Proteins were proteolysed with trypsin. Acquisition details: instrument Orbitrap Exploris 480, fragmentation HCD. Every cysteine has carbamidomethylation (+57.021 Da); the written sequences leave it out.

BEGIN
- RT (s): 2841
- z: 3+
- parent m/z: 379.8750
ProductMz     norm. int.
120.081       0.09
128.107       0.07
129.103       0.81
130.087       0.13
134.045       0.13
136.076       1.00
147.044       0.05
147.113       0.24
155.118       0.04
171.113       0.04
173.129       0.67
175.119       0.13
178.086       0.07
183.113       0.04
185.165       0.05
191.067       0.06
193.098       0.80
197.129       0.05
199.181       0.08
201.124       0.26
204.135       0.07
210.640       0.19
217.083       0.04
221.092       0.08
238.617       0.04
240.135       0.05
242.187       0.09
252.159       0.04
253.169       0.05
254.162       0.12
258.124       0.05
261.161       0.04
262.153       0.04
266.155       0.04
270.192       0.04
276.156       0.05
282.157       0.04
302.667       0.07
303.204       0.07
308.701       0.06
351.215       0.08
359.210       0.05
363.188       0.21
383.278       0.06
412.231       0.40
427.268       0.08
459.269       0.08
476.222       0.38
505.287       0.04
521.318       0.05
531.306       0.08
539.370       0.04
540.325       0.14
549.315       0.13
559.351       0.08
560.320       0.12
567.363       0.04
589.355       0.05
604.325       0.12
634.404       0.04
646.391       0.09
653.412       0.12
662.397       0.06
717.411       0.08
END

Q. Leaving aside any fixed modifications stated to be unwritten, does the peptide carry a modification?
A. Yes, report oxidation on M8.

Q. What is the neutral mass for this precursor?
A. 1136.603 Da, i.e. (m/z − 1.00728) × 3.

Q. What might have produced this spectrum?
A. GYSLLKPM[+15.9949]GR
Probability: 99%

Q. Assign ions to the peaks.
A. 136.076 is immonium Y | 193.098 is a2 | 412.231 is y4-CH4SO | 540.325 is y5-CH4SO | 175.119 is y1 | 653.412 is y6-CH4SO | 604.325 is y5 | 459.269 is y8++ | 717.411 is y6 | 427.268 is y8-CH4SO++ | 221.092 is b2 | 302.667 is y5++ | 662.397 is b6 | 359.210 is y6++ | 238.617 is y4++

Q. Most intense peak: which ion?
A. What appears at m/z 136.076 is immonium Y, namely the immonium ion of tyrosine.

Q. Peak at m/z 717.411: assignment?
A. That peak, m/z 717.411, is y6: the last 6 residues (LKPMGR), charge 1+.